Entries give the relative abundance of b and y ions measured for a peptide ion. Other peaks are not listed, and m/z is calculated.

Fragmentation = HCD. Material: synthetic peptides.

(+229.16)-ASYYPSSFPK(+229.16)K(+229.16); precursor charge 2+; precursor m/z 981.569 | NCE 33
[
(301.207 29.0) [b1]
(376.276 16.0) [y1]
(388.239 38.0) [b2]
(532.847 3.0) [y5(2+)]
(551.303 74.0) [b3]
(624.889 31.0) [y7(2+)]
(706.421 16.0) [y8(2+)]
(714.366 100.0) [b4]
(733.534 4.0) [y2]
(787.953 4.0) [y9(2+)]
(793.935 11.0) [b10(2+)]
(811.419 2.0) [b5]
(830.586 73.0) [y3]
(831.469 10.0) [y10(2+)]
(898.451 7.0) [b6]
(977.655 15.0) [y4]
(985.483 12.0) [b7]
(1064.687 9.0) [y5]
(1132.551 15.0) [b8]
(1151.719 10.0) [y6]
(1248.772 87.0) [y7]
(1411.835 15.0) [y8]
(1574.898 4.0) [y9]
(1586.862 2.0) [b10]
(1661.930 6.0) [y10]
]

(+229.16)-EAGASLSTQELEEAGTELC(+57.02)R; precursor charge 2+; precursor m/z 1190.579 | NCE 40
[
(175.119 46.0) [y1]
(335.150 12.0) [y2]
(359.213 100.0) [b1]
(430.250 39.0) [b2]
(448.234 35.0) [y3]
(487.271 63.0) [b3]
(558.308 61.0) [b4]
(577.276 11.0) [y4]
(645.341 76.0) [b5]
(678.324 8.0) [y5]
(735.345 19.0) [y6]
(758.425 36.0) [b6]
(806.383 54.0) [y7]
(845.457 28.0) [b7]
(935.425 34.0) [y8]
(946.504 9.0) [b8]
(1064.468 17.0) [y9]
(1074.563 17.0) [b9]
(1177.552 33.0) [y10]
(1203.605 27.0) [b10]
(1306.594 12.0) [y11]
(1316.690 10.0) [b11]
(1434.653 9.0) [y12]
(1445.732 7.0) [b12]
(1535.701 13.0) [y13]
(1574.775 6.0) [b13]
(1622.733 22.0) [y14]
(1735.817 6.0) [y15]
(1822.849 10.0) [y16]
(1950.907 6.0) [y18]
]

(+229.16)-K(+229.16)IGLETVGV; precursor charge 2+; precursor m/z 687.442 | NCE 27
[
(175.108 2.0) [y2]
(274.176 2.0) [y3]
(375.224 1.0) [y4]
(435.812 3.0) [b4(2+)]
(500.334 16.0) [b5(2+)]
(550.858 41.0) [b6(2+)]
(587.428 3.0) [b1]
(600.392 100.0) [b7(2+)]
(628.903 38.0) [b8(2+)]
(700.512 2.0) [b2]
(787.456 1.0) [y8]
(870.618 1.0) [b4]
(999.660 3.0) [b5]
(1100.708 2.0) [b6]
]